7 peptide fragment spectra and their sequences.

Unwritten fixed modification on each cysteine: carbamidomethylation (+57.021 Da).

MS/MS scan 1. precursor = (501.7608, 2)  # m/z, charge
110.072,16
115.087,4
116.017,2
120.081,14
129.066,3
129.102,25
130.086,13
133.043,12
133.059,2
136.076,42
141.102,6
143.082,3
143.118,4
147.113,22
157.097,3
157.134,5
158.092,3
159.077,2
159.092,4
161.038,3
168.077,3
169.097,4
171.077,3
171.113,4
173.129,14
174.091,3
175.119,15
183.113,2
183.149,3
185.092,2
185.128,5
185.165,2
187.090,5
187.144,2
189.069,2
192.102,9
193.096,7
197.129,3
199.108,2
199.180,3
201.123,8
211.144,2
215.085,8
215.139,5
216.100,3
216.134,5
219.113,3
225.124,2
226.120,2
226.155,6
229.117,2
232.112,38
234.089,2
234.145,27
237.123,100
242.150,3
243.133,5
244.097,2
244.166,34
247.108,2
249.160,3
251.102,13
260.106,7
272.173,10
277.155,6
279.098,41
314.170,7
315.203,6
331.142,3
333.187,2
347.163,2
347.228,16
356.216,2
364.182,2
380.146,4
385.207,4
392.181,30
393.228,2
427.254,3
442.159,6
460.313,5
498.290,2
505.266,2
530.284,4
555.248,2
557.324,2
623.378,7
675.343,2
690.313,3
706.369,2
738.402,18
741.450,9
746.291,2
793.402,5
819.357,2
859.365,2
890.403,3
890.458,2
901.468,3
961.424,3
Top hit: TYDYLISK
Est. probability: 0.99
Calculated mass: 1001.5070 Da | Error: +0.1 ppm | Observed mass: 1001.507 Da
Fragment ions: 129.102 (y1-H2O) | 130.086 (y1-NH3) | 136.076 (imm Y) | 147.113 (y1) | 216.134 (y2-H2O) | 234.145 (y2) | 237.123 (a2) | 247.108 (b2-H2O) | 347.228 (y3) | 380.146 (b3) | 392.181 (int. DYL) | 442.159 (int. YDY) | 460.313 (y4) | 505.266 (int. DYLI) | 555.248 (int. YDYL) | 623.378 (y5) | 738.402 (y6) | 901.468 (y7)

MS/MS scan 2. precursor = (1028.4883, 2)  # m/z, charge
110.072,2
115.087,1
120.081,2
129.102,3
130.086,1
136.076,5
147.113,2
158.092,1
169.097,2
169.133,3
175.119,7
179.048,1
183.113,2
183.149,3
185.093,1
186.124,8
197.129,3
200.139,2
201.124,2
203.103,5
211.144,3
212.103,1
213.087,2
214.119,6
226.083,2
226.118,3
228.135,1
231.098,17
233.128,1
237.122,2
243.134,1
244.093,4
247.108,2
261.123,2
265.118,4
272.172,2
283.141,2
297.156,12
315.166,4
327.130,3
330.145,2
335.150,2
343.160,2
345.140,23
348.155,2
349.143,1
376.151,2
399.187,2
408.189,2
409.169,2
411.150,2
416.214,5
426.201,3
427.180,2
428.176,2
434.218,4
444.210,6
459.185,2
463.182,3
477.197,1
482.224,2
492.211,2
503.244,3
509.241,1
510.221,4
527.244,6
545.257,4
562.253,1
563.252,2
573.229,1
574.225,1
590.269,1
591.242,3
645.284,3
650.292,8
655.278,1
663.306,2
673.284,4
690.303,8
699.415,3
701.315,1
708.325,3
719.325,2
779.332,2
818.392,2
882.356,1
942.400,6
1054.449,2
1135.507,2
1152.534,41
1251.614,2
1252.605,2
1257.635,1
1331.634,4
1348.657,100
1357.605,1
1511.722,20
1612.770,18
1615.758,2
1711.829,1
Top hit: TENVTYPVPIYESEVCR
Est. probability: 0.99
Calculated mass: 2054.9619 Da | Error: +0.1 ppm | Observed mass: 2054.962 Da
Fragment ions: 136.076 (imm Y) | 158.092 (y1-NH3) | 169.133 (int. PV-CO) | 175.119 (y1) | 183.113 (int. VT-H2O) | 183.149 (int. PI-CO) | 186.124 (int. NV-CO) | 197.129 (int. PV) | 201.124 (int. VT) | 203.103 (a2) | 211.144 (int. PI) | 213.087 (b2-H2O) | 214.119 (int. NV) | 226.083 (int. EN-H2O) | 231.098 (b2) | 233.128 (int. YP-CO) | 237.122 (int. TY-CO) | 244.093 (int. EN) | 247.108 (int. TY-H2O) | 261.123 (int. YP) | 265.118 (int. TY) | 297.156 (int. NVT-H2O) | 315.166 (int. NVT) | 327.130 (b3-H2O) | 335.150 (y2) | 343.160 (int. ENV) | 345.140 (b3) | 416.214 (a4) | 426.201 (b4-H2O) | 427.180 (b4-NH3) | 434.218 (y3) | 444.210 (b4) | 527.244 (b5-H2O) | 545.257 (b5) | 650.292 (y5) | 690.303 (b6-H2O) | 708.325 (b6) | 719.325 (int. PIYESE) | 779.332 (y6) | 942.400 (y7) | 1135.507 (y9-NH3) | 1152.534 (y9) | 1251.614 (y10) | 1331.634 (y11-NH3) | 1348.657 (y11) | 1511.722 (y12) | 1612.770 (y13) | 1711.829 (y14)

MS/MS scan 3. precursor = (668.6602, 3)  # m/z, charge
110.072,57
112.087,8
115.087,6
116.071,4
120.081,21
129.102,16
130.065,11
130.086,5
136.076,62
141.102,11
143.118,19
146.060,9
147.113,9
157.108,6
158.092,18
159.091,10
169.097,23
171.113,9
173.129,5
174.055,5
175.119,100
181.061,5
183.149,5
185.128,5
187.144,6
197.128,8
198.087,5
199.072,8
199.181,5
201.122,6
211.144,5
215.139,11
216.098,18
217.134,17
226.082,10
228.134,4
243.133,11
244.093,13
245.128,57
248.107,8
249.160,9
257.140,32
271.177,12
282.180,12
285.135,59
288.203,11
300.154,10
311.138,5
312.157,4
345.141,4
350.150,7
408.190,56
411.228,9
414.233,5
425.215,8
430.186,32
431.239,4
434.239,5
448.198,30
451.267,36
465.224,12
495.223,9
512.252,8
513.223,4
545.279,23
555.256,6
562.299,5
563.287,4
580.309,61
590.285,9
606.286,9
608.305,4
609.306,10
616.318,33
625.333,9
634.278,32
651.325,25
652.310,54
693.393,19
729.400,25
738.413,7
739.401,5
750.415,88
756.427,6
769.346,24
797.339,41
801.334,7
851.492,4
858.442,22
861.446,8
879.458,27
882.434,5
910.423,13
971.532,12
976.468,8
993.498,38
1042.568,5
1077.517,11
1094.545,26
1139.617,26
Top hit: HFYWYLTNEGIEYLR
Est. probability: 0.99
Calculated mass: 2002.9577 Da | Error: +0.5 ppm | Observed mass: 2002.959 Da
Fragment ions: 110.072 (imm H) | 112.087 (imm R-NH3) | 120.081 (imm F) | 136.076 (imm Y) | 143.118 (int. GI-CO) | 157.108 (y1-H2O) | 158.092 (y1-NH3) | 159.091 (imm W) | 171.113 (int. GI) | 175.119 (y1) | 187.144 (int. LT-CO) | 197.128 (int. LT-H2O) | 198.087 (int. TN-H2O) | 215.139 (int. LT) | 216.098 (int. TN) | 226.082 (int. NE-H2O) | 243.133 (int. IE) | 244.093 (int. NE) | 257.140 (a2) | 271.177 (y2-NH3) | 285.135 (b2) | 288.203 (y2) | 300.154 (int. EGI) | 311.138 (int. FY) | 345.141 (int. TNE) | 350.150 (int. YW) | 430.186 (b3-H2O) | 434.239 (y3-NH3) | 448.198 (b3) | 451.267 (y3) | 562.299 (y4-H2O) | 563.287 (y4-NH3) | 580.309 (y4) | 606.286 (a4) | 634.278 (b4) | 693.393 (y5) | 750.415 (y6) | 769.346 (a5) | 797.339 (b5) | 861.446 (y7-H2O) | 879.458 (y7) | 882.434 (a6) | 910.423 (b6) | 976.468 (y8-NH3) | 993.498 (y8) | 1077.517 (y9-NH3) | 1094.545 (y9)

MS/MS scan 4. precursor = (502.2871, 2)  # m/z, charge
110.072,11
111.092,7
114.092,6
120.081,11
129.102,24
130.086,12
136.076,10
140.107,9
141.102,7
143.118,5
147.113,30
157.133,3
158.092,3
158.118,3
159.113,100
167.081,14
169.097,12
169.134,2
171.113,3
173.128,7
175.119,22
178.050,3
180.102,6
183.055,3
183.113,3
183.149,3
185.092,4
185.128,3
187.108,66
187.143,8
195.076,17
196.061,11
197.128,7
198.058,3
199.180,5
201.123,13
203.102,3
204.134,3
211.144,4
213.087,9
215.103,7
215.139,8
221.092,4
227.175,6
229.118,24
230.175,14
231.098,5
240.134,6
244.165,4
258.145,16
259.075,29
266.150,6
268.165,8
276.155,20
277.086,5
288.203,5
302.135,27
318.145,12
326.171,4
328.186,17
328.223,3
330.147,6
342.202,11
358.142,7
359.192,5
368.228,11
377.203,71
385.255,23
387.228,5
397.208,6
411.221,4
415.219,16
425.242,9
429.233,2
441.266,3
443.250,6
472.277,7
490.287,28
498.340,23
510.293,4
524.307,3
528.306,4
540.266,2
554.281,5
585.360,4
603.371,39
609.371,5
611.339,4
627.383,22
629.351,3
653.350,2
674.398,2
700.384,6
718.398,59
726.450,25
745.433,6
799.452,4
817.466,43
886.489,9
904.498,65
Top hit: VSVDLLTEK
Est. probability: 0.99
Calculated mass: 1002.5597 Da | Error: -0.1 ppm | Protein: Elongation factor 1-beta' (LOC118271654, A0A2H1WH12) | Protein's organism: Spodoptera frugiperda | Observed mass: 1002.560 Da
Fragment ions: 129.102 (y1-H2O) | 130.086 (y1-NH3) | 147.113 (y1) | 159.113 (a2) | 169.097 (b2-H2O) | 187.108 (b2) | 187.143 (int. LT-CO) | 197.128 (int. LT-H2O) | 199.180 (int. LL-CO) | 201.123 (int. DL-CO) | 203.102 (int. TE-CO) | 213.087 (int. TE-H2O) | 215.103 (int. VD) | 215.139 (int. LT) | 227.175 (int. LL) | 229.118 (int. DL) | 231.098 (int. TE) | 258.145 (y2-H2O) | 268.165 (b3-H2O) | 276.155 (y2) | 302.135 (int. SVD) | 328.186 (int. VDL) | 328.223 (int. LLT) | 342.202 (int. DLL) | 359.192 (y3-H2O) | 377.203 (y3) | 415.219 (int. SVDL) | 443.250 (int. DLLT) | 472.277 (y4-H2O) | 490.287 (y4) | 585.360 (y5-H2O) | 603.371 (y5) | 700.384 (y6-H2O) | 718.398 (y6) | 799.452 (y7-H2O) | 817.466 (y7) | 886.489 (y8-H2O) | 904.498 (y8)

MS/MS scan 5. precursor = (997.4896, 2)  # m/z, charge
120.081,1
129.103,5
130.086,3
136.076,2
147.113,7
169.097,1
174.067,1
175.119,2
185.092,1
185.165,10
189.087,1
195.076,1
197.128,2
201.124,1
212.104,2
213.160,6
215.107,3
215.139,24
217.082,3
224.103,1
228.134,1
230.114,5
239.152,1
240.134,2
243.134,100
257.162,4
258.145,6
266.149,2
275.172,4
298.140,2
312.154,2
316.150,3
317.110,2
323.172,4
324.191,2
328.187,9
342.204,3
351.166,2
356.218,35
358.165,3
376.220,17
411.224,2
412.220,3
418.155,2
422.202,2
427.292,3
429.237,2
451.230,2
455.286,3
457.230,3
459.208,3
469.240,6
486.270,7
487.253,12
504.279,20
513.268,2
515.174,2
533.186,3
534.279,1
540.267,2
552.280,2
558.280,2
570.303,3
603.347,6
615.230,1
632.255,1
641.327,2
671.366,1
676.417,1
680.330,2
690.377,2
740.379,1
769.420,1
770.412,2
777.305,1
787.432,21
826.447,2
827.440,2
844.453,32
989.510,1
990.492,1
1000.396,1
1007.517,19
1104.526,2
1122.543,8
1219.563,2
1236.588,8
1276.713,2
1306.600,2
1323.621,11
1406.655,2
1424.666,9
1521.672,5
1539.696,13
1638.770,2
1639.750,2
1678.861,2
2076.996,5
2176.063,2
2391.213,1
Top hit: LEIVDTSNDYGPSVQTQK
Est. probability: 0.99
Calculated mass: 1992.9640 Da | Error: +0.3 ppm | Protein: Hepatocyte growth factor-regulated tyrosine kinase substrate (LOC118264612, A0A9R0F6H8) | Protein's organism: Spodoptera frugiperda | Observed mass: 1992.965 Da
Fragment ions: 129.103 (y1-H2O) | 130.086 (y1-NH3) | 136.076 (imm Y) | 147.113 (y1) | 185.092 (int. PS) | 185.165 (int. IV-CO) | 189.087 (int. TS) | 212.104 (int. QT-H2O) | 213.160 (int. IV) | 215.139 (a2) | 217.082 (int. DT) | 228.134 (int. VQ) | 230.114 (int. QT) | 243.134 (b2) | 257.162 (y2-H2O) | 258.145 (y2-NH3) | 275.172 (y2) | 298.140 (int. VDT-H2O) | 316.150 (int. VDT) | 317.110 (int. SND) | 324.191 (int. EIV-H2O) | 328.187 (int. IVD) | 342.204 (int. EIV) | 356.218 (b3) | 376.220 (y3) | 412.220 (int. PSVQ) | 418.155 (int. DTSN) | 427.292 (a4) | 429.237 (int. IVDT) | 455.286 (b4) | 457.230 (int. EIVD) | 486.270 (y4-H2O) | 487.253 (y4-NH3) | 504.279 (y4) | 513.268 (int. PSVQT) | 603.347 (y5) | 641.327 (int. PSVQTQ) | 671.366 (b6) | 690.377 (y6) | 740.379 (b7-H2O) | 769.420 (y7-H2O) | 770.412 (y7-NH3) | 787.432 (y7) | 826.447 (y8-H2O) | 844.453 (y8) | 989.510 (y9-H2O) | 990.492 (y9-NH3) | 1007.517 (y9) | 1104.526 (y10-H2O) | 1122.543 (y10) | 1219.563 (y11-NH3) | 1236.588 (y11) | 1306.600 (y12-NH3) | 1323.621 (y12) | 1406.655 (y13-H2O) | 1424.666 (y13) | 1521.672 (y14-H2O) | 1539.696 (y14) | 1638.770 (y15)

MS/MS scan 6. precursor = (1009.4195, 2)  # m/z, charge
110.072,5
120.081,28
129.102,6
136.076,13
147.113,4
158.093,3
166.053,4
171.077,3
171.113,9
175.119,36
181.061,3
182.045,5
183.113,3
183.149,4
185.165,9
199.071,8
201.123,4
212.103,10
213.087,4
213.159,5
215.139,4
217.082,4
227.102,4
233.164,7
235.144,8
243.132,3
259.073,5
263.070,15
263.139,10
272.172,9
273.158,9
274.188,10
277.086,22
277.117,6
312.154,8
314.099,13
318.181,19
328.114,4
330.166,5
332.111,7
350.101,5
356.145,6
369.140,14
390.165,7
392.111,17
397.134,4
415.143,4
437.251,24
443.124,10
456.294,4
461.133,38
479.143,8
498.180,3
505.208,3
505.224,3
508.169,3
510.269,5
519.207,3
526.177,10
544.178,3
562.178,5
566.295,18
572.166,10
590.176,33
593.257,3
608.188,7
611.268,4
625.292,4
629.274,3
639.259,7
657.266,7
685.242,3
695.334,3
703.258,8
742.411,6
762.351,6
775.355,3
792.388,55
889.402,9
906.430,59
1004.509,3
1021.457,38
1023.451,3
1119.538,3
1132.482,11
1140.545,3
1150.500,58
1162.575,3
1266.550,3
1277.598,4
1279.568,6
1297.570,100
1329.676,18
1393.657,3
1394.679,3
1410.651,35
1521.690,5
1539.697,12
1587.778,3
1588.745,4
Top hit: ESDM[+15.9949]ELFEDNPEEYVR
Est. probability: 0.99
Calculated mass: 2016.8259 Da | Error: -0.7 ppm | Observed mass: 2016.824 Da
Fragment ions: 120.081 (imm F) | 136.076 (imm Y) | 158.093 (y1-NH3) | 175.119 (y1) | 199.071 (b2-H2O) | 212.103 (int. NP) | 215.139 (int. EL-CO) | 217.082 (b2) | 227.102 (int. PE) | 235.144 (int. YV-CO) | 243.132 (int. EL) | 259.073 (int. M[+15.9949]E-H2O) | 263.070 (int. DM[+15.9949]) | 263.139 (int. YV) | 274.188 (y2) | 277.086 (int. M[+15.9949]E) | 277.117 (int. FE) | 314.099 (b3-H2O) | 332.111 (b3) | 350.101 (int. SDM[+15.9949]) | 356.145 (int. PEE) | 392.111 (int. DM[+15.9949]E) | 415.143 (b4-CH4SO) | 437.251 (y3) | 461.133 (b4-H2O) | 479.143 (b4) | 519.207 (int. PEEY) | 566.295 (y4) | 590.176 (b5-H2O) | 608.188 (b5) | 695.334 (y5) | 703.258 (b6-H2O) | 775.355 (y6-NH3) | 792.388 (y6) | 889.402 (y7-NH3) | 906.430 (y7) | 1021.457 (y8) | 1132.482 (y9-H2O) | 1150.500 (y9) | 1279.568 (y10-H2O) | 1297.570 (y10) | 1410.651 (y11) | 1521.690 (y12-H2O) | 1539.697 (y12)

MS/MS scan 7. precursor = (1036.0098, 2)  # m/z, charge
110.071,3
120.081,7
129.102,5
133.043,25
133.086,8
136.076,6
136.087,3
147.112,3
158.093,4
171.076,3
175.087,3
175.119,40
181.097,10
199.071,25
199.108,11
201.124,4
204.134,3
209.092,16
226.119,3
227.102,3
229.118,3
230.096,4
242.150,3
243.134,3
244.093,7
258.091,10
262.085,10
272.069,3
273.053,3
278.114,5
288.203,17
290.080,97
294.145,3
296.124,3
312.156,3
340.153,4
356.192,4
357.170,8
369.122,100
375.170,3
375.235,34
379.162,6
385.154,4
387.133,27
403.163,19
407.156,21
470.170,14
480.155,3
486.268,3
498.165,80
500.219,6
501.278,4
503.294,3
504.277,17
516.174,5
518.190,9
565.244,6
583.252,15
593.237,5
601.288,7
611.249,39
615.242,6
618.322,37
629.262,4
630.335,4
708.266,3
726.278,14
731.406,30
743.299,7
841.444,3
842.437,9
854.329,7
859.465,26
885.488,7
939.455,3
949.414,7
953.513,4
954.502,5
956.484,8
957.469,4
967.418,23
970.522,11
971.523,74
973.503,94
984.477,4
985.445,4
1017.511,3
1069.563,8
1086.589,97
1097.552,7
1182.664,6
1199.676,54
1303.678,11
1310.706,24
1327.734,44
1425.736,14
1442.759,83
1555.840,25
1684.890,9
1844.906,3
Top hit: EPCEIDQLLNQLNESIR
Est. probability: 0.99
Calculated mass: 2070.0052 Da | Error: -0.1 ppm | Observed mass: 2070.005 Da
Fragment ions: 133.043 (imm C(cam)) | 158.093 (y1-NH3) | 175.119 (y1) | 199.108 (a2) | 201.124 (int. SI) | 209.092 (b2-H2O) | 227.102 (b2) | 229.118 (int. ID) | 230.096 (int. PC-CO) | 242.150 (int. QL) | 243.134 (int. EI) | 244.093 (int. DQ) | 258.091 (int. PC) | 262.085 (int. CE-CO) | 272.069 (int. CE-H2O) | 288.203 (y2) | 290.080 (int. CE) | 356.192 (int. LNQ) | 369.122 (b3-H2O) | 375.235 (y3) | 385.154 (int. CEI-H2O) | 387.133 (b3) | 403.163 (int. CEI) | 486.268 (y4-H2O) | 498.165 (b4-H2O) | 500.219 (int. PCEI) | 504.277 (y4) | 516.174 (b4) | 518.190 (int. CEID) | 601.288 (y5-NH3) | 611.249 (b5-H2O) | 615.242 (int. PCEID) | 618.322 (y5) | 629.262 (b5) | 726.278 (b6-H2O) | 731.406 (y6) | 743.299 (int. PCEIDQ) | 842.437 (y7-NH3) | 854.329 (b7-H2O) | 859.465 (y7) | 956.484 (y8-NH3) | 967.418 (b8-H2O) | 973.503 (y8) | 1069.563 (y9-NH3) | 1086.589 (y9) | 1199.676 (y10) | 1310.706 (y11-NH3) | 1327.734 (y11) | 1425.736 (y12-NH3) | 1442.759 (y12) | 1555.840 (y13) | 1684.890 (y14) | 1844.906 (y15)

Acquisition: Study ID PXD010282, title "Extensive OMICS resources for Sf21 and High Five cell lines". Species listed for the study: Spodoptera frugiperda and Trichoplusia ni. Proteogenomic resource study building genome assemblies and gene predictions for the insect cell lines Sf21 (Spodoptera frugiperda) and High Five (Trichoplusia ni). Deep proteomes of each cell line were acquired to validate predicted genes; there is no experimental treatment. Cleavage enzyme: trypsin. Processing: isotope clusters collapsed and converted to charge 1; other peaks left as measured.